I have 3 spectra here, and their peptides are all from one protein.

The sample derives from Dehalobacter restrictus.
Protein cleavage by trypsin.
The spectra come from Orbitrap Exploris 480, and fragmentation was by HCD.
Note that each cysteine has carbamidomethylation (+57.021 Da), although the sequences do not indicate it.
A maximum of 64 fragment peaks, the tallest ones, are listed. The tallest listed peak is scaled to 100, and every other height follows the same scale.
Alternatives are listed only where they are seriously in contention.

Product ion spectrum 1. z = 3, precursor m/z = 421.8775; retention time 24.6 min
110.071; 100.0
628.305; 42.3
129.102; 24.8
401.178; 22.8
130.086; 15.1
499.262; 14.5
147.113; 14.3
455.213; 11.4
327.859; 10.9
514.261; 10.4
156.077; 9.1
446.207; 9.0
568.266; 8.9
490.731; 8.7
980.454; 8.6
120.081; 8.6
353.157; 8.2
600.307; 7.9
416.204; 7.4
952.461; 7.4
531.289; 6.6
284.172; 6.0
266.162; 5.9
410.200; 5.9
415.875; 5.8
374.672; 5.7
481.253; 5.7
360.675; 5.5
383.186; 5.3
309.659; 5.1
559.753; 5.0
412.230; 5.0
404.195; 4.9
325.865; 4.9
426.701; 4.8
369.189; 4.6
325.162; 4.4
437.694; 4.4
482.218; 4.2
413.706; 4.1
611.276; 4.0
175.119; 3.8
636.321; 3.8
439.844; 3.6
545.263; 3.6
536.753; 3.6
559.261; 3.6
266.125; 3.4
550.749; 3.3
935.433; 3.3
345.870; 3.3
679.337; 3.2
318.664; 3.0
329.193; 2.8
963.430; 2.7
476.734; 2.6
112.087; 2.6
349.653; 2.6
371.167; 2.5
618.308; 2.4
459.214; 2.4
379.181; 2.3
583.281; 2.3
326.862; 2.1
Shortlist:
  REDLNHSGAHK (prob. 0.99)
Peak assignments:
110.071; 100.0 <imm H>
628.305; 42.3 <b5>
129.102; 24.8 <y1-H2O>
401.178; 22.8 <b3>
130.086; 15.1 <y1-NH3>
499.262; 14.5 <y5>
147.113; 14.3 <y1>
455.213; 11.4 <b8^2+>
327.859; 10.9 <none>
514.261; 10.4 <b4>
156.077; 9.1 <none>
446.207; 9.0 <b8-H2O^2+>
568.266; 8.9 <none>
490.731; 8.7 <b9^2+>
980.454; 8.6 <b9>
120.081; 8.6 <none>
353.157; 8.2 <int(HSGA)>
600.307; 7.9 <a5>
416.204; 7.4 <parent-NH3^3+>
952.461; 7.4 <a9>
531.289; 6.6 <none>
284.172; 6.0 <y2>
266.162; 5.9 <y2-H2O>
410.200; 5.9 <none>
415.875; 5.8 <parent-H2O^3+>
374.672; 5.7 <b6-NH3^2+>
481.253; 5.7 <y5-H2O>
360.675; 5.5 <none>
383.186; 5.3 <b6^2+>
309.659; 5.1 <y6-H2O^2+>
559.753; 5.0 <none>
412.230; 5.0 <y4>
404.195; 4.9 <none>
325.865; 4.9 <none>
426.701; 4.8 <b7^2+>
369.189; 4.6 <none>
325.162; 4.4 <none>
437.694; 4.4 <none>
482.218; 4.2 <b9-NH3^2+>
413.706; 4.1 <none>
611.276; 4.0 <b5-NH3>
175.119; 3.8 <none>
636.321; 3.8 <y6>
439.844; 3.6 <none>
545.263; 3.6 <y10-H2O^2+>
536.753; 3.6 <none>
559.261; 3.6 <b10^2+>
266.125; 3.4 <int(GAH)>
550.749; 3.3 <b10-NH3^2+>
935.433; 3.3 <none>
345.870; 3.3 <none>
679.337; 3.2 <none>
318.664; 3.0 <y6^2+>
329.193; 2.8 <none>
963.430; 2.7 <b9-NH3>
476.734; 2.6 <none>
112.087; 2.6 <imm R-NH3>
349.653; 2.6 <none>
371.167; 2.5 <none>
618.308; 2.4 <y6-H2O>
459.214; 2.4 <none>
379.181; 2.3 <none>
583.281; 2.3 <none>
326.862; 2.1 <none>

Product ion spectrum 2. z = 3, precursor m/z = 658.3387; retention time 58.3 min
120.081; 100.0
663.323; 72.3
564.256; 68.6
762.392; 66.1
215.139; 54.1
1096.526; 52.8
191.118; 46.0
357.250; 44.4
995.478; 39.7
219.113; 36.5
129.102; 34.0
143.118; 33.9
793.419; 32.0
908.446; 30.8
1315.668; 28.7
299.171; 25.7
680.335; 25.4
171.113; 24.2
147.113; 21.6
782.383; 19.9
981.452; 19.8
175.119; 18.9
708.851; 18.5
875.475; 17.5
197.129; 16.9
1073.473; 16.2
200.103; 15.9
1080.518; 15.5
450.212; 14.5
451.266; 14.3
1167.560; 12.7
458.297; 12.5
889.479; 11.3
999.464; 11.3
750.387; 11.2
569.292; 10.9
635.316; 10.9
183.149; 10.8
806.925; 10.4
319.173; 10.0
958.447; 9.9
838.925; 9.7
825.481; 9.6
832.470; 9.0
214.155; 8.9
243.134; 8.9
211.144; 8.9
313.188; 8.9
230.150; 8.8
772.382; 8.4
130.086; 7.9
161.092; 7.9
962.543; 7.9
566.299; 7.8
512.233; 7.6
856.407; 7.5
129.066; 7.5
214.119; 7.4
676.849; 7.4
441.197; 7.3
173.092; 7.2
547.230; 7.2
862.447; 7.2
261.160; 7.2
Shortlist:
  EIADTKPEDVIVVNMSGR (prob. 0.99)
Peak assignments:
120.081; 100.0 <none>
663.323; 72.3 <y6>
564.256; 68.6 <y5>
762.392; 66.1 <y7>
215.139; 54.1 <a2>
1096.526; 52.8 <none>
191.118; 46.0 <none>
357.250; 44.4 <none>
995.478; 39.7 <none>
219.113; 36.5 <none>
129.102; 34.0 <none>
143.118; 33.9 <none>
793.419; 32.0 <none>
908.446; 30.8 <none>
1315.668; 28.7 <y12>
299.171; 25.7 <none>
680.335; 25.4 <none>
171.113; 24.2 <none>
147.113; 21.6 <none>
782.383; 19.9 <none>
981.452; 19.8 <b9-H2O>
175.119; 18.9 <y1>
708.851; 18.5 <none>
875.475; 17.5 <y8>
197.129; 16.9 <none>
1073.473; 16.2 <none>
200.103; 15.9 <none>
1080.518; 15.5 <b10-H2O>
450.212; 14.5 <y4>
451.266; 14.3 <none>
1167.560; 12.7 <none>
458.297; 12.5 <none>
889.479; 11.3 <none>
999.464; 11.3 <b9>
750.387; 11.2 <none>
569.292; 10.9 <none>
635.316; 10.9 <none>
183.149; 10.8 <none>
806.925; 10.4 <none>
319.173; 10.0 <y3>
958.447; 9.9 <none>
838.925; 9.7 <none>
825.481; 9.6 <none>
832.470; 9.0 <none>
214.155; 8.9 <none>
243.134; 8.9 <b2>
211.144; 8.9 <none>
313.188; 8.9 <int(VVN)>
230.150; 8.8 <none>
772.382; 8.4 <none>
130.086; 7.9 <none>
161.092; 7.9 <none>
962.543; 7.9 <none>
566.299; 7.8 <none>
512.233; 7.6 <b5-H2O>
856.407; 7.5 <none>
129.066; 7.5 <none>
214.119; 7.4 <none>
676.849; 7.4 <none>
441.197; 7.3 <int(PEDV)>
173.092; 7.2 <none>
547.230; 7.2 <y5-NH3>
862.447; 7.2 <none>
261.160; 7.2 <none>
Likely interfering peptide: FATSDLNDLYR, charge 2, m/z 657.82; its peaks: b2 219.113, y3 451.266, y5 680.335, y6 793.419, y7 908.446, y8 995.478, y9 1096.526, y10 1167.560

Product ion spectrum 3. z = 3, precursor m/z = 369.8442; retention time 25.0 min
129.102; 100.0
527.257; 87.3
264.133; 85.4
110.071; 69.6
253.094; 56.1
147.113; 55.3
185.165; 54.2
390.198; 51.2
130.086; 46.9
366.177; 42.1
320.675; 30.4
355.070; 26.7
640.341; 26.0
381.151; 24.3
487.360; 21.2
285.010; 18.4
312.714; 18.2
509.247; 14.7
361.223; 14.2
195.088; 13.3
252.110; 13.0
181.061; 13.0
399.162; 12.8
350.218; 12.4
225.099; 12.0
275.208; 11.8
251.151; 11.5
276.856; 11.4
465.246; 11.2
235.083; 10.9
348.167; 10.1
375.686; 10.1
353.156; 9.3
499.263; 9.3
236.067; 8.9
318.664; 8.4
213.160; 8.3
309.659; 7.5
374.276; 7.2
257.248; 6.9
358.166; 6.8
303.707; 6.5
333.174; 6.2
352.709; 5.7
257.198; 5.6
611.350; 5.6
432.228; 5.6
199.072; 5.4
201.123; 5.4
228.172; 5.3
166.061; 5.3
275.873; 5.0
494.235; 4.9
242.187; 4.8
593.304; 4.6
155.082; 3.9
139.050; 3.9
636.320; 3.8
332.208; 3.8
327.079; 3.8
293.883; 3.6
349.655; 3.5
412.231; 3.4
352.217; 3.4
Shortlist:
  EDLNHSGAHK (prob. 0.99)
Peak assignments:
129.102; 100.0 <y1-H2O>
527.257; 87.3 <none>
264.133; 85.4 <none>
110.071; 69.6 <imm H>
253.094; 56.1 <none>
147.113; 55.3 <y1>
185.165; 54.2 <none>
390.198; 51.2 <none>
130.086; 46.9 <y1-NH3>
366.177; 42.1 <none>
320.675; 30.4 <none>
355.070; 26.7 <none>
640.341; 26.0 <none>
381.151; 24.3 <none>
487.360; 21.2 <none>
285.010; 18.4 <none>
312.714; 18.2 <none>
509.247; 14.7 <none>
361.223; 14.2 <none>
195.088; 13.3 <none>
252.110; 13.0 <none>
181.061; 13.0 <none>
399.162; 12.8 <none>
350.218; 12.4 <none>
225.099; 12.0 <none>
275.208; 11.8 <none>
251.151; 11.5 <none>
276.856; 11.4 <none>
465.246; 11.2 <none>
235.083; 10.9 <none>
348.167; 10.1 <none>
375.686; 10.1 <y7^2+>
353.156; 9.3 <none>
499.263; 9.3 <y5>
236.067; 8.9 <none>
318.664; 8.4 <y6^2+>
213.160; 8.3 <none>
309.659; 7.5 <y6-H2O^2+>
374.276; 7.2 <none>
257.248; 6.9 <none>
358.166; 6.8 <none>
303.707; 6.5 <none>
333.174; 6.2 <none>
352.709; 5.7 <none>
257.198; 5.6 <none>
611.350; 5.6 <none>
432.228; 5.6 <y8^2+>
199.072; 5.4 <none>
201.123; 5.4 <none>
228.172; 5.3 <none>
166.061; 5.3 <none>
275.873; 5.0 <none>
494.235; 4.9 <none>
242.187; 4.8 <none>
593.304; 4.6 <none>
155.082; 3.9 <none>
139.050; 3.9 <none>
636.320; 3.8 <y6>
332.208; 3.8 <none>
327.079; 3.8 <none>
293.883; 3.6 <none>
349.655; 3.5 <none>
412.231; 3.4 <y4>
352.217; 3.4 <none>
Likely interfering peptide: VLHGGEK, charge 2, m/z 370.21; its peaks: b2 213.160, y3 333.174, b3 350.218, y4 390.198, y5 527.257, b6 593.304, y6 640.341

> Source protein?
Tryptophan synthase beta chain (trpB, A0A857DIZ4).

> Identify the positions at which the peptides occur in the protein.
REDLNHSGAHK (84-94), EDLNHSGAHK (85-94), EIADTKPEDVIVVNMSGR (370-387).

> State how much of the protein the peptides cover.
Out of 417 residues, 29; that is 7%.